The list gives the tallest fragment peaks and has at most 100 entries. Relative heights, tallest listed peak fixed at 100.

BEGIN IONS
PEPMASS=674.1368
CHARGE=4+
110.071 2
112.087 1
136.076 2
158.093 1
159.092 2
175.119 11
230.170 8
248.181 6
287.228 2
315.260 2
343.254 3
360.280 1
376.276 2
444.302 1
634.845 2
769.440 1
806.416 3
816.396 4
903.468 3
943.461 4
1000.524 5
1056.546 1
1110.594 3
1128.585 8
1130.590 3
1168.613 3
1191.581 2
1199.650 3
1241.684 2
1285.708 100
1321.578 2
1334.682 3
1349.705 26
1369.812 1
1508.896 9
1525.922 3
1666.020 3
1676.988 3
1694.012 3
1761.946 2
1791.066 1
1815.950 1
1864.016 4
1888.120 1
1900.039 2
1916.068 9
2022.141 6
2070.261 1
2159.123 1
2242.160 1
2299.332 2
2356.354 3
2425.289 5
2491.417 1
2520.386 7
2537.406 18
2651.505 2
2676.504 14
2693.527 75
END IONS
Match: [TMT6plex]-K[TMT6plex]REEAPSLRPAPPPISGGGYR (0.90)
PTMs: a TMT 6/10/11-plex tag on the N-terminus and a TMT 6/10/11-plex tag on K1
Share of listed intensity explained: 35%
Backbone bonds with an ion: 8 of 20
Precursor neutral mass: 2692.518 Da
Residues whose order the peaks leave open: K1-L8, P10-A11, P14-G18
Identified fragments: p at 2693.527 | y1 at 175.119 | b9-NH3 at 1508.896 | intact tag at 230.170 | y10 at 1000.524 | b9 at 1525.922 | y12 at 1168.613 | b11-NH3 at 1676.988 | b19 at 2356.354 | b11 at 1694.012 | a11 at 1666.020 | y9 at 903.468 | y8 at 806.416 | Y immonium at 136.076 | b18 at 2299.332 | b13 at 1888.120 | y1-NH3 at 158.093 | b8 at 1369.812 | b12 at 1791.066 | R-NH3 immonium at 112.087

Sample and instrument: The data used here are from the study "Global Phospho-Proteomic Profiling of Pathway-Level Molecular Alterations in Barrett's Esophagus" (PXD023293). The analysed material came from Homo sapiens. The sample: material: esophageal biopsy; multiplexed: Barrett's esophagus, paired adjacent normal and non-Barrett's control biopsies. Protein cleavage by trypsin. Acquisition instrument: Q Exactive HF-X. Fragment peaks have been charge-reduced to 1+ wherever their charge could be determined.